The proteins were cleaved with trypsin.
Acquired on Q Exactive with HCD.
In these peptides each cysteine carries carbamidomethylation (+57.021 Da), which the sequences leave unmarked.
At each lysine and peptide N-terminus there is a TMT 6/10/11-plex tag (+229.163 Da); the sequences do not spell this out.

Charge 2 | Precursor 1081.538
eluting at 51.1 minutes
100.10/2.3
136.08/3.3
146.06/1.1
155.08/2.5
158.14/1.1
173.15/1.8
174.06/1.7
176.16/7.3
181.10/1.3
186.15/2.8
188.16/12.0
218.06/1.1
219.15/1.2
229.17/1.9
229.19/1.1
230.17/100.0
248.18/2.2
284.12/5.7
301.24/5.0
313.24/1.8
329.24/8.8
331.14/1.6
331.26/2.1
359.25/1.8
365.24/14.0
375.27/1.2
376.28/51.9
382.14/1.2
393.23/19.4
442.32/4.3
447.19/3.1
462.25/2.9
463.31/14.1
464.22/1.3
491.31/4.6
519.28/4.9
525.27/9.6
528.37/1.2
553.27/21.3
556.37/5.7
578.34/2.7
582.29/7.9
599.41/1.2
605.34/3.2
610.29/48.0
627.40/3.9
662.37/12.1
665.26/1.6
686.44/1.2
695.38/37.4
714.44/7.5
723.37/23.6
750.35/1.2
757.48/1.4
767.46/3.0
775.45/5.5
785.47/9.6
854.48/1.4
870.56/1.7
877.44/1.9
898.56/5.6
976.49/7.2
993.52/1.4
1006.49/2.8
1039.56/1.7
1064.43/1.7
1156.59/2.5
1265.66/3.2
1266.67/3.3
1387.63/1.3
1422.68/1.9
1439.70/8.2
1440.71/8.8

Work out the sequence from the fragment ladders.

Precursor: m/z 1081.538; charge: 2+; neutral mass: 2161.061 Da.

Beginning at water plus a proton (19.018), read the y ions from the C-terminus:
y1 376.28: +357.26 = K(+229.16)
y2 491.31: +115.03 = D
y3 605.34: +114.03 = N
y4 662.37: +57.03 = G
y5 775.45: +113.08 = L/I
y? 993.52: +218.07 = possibly A + M(+15.99), or M + S
y? 1156.59: +163.07 = Y
y? 1439.70: +283.11 = an unread stretch
Mass difference, last y ion to MH+: 722.37 = an unread stretch

From a start of one proton (1.007), the b ions read from the N-terminal end:
b1 393.23: +392.22 = Y with the terminal +229.16
b2 553.27: +160.04 = C(+57.02)
b3 610.29: +57.02 = G
b4 723.37: +113.08 = L/I
b6 877.44: +154.07 = possibly G + P
b7 1006.49: +129.05 = E
b? 1387.63: +381.14 = an unread stretch

Together the steps give YCGL<gap 154.07>EY<gap 218.07>LGNDK, with each open stretch written as its mass. L = Leu or Ile.

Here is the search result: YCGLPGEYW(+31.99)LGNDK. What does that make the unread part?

Gap 154.07 -> PG (154.074)
Gap 218.07 -> W(+31.99) (218.069)
Calculated mass 2161.056 Da; observed 2161.061 Da.

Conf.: fairly confident
Marked peaks: y1 376.28, y2 491.31, y3 605.34, y4 662.37, y5 775.45, y6 993.52, y7 1156.59, y10 1439.70, b1 393.23, b2 553.27, b3 610.29, b4 723.37, b6 877.44, b7 1006.49, b9 1387.63, y1-NH3 359.25, y6-NH3 976.49, y10-NH3 1422.68, a1 365.24, a2 525.27, a3 582.29, a4 695.38, PG internal 155.08, CG internal 218.06, PGE internal 284.12, CGL internal 331.14, YW(+31.99) internal 382.14, PGEY internal 447.19, PGEYW(+31.99) internal 665.26, Imm-Y 136.08, intact tag 230.17, y10 13C 1440.71